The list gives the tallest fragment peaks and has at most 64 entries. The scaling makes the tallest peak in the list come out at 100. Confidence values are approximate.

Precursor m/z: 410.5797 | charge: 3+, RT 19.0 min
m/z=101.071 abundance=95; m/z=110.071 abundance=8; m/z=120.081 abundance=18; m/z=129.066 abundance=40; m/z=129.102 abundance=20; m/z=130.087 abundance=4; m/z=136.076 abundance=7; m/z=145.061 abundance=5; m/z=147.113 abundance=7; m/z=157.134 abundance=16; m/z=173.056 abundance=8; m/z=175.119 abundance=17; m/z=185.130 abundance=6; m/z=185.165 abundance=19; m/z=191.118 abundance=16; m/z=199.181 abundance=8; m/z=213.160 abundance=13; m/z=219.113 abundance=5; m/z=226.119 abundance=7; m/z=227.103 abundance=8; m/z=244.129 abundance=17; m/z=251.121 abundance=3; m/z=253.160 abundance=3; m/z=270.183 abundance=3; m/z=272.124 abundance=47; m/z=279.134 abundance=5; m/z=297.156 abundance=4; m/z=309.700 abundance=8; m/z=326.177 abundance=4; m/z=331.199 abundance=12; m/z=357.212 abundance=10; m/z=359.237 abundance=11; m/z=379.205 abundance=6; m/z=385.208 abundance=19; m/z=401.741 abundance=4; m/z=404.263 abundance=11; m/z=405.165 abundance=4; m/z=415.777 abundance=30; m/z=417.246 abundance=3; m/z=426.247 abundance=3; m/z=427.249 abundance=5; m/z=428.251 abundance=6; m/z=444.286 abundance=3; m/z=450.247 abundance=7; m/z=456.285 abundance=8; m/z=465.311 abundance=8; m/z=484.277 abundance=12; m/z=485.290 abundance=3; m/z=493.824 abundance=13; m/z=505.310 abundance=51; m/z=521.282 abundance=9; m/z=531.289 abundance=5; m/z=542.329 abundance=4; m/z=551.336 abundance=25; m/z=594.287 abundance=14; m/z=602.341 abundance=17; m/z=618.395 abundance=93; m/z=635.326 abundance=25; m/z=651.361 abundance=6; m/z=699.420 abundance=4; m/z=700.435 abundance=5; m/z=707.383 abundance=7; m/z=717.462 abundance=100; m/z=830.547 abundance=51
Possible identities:
* GAN[Deamidated]GVIVITTKR [confident, 99%]
Elemental formula: C53H96N16O17; Theoretical neutral mass: 1228.7139 Da; Share of listed intensity explained: 68%; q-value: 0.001; From protein: TonB-dependent receptor plug (Celly_0667, F0RBA0); Residues: 218-229; Residues whose order the peaks leave open: G1-A2, T10-K11
Peak assignments:
175.119 → y1
404.263 → y3
505.310 → y4
253.160 → y4(2+)
618.395 → y5
309.700 → y5(2+)
717.462 → y6
359.237 → y6(2+)
830.547 → y7
415.777 → y7(2+)
465.311 → y8(2+)
493.824 → y9(2+)
551.336 → y10(2+)
129.066 → b2
700.435 → y6-17
542.329 → y10-18(2+)
101.071 → a2
145.061 → int(N[Deamidated]G-28)
173.056 → int(N[Deamidated]G)
185.165 → int(VI-28)
213.160 → int(VI)
270.183 → int(GVI)
272.124 → int(N[Deamidated]GV)
331.199 → int(TTK)
385.208 → int(N[Deamidated]GVI)
444.286 → int(ITTK)

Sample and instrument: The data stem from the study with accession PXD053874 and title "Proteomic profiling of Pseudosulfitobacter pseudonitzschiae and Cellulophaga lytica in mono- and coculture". Organisms in this study: Cellulophaga lytica and Pseudosulfitobacter pseudonitzschiae. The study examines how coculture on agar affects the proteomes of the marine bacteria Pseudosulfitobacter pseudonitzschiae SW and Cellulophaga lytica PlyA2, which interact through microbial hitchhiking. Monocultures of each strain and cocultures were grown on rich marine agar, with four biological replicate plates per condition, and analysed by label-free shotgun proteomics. Sample conditions: material: cells from agar colonies; medium: RMAR agar (1.2% agar). The digest was prepared with trypsin. MS instrument: Orbitrap Exploris 480 | fragmentation: HCD.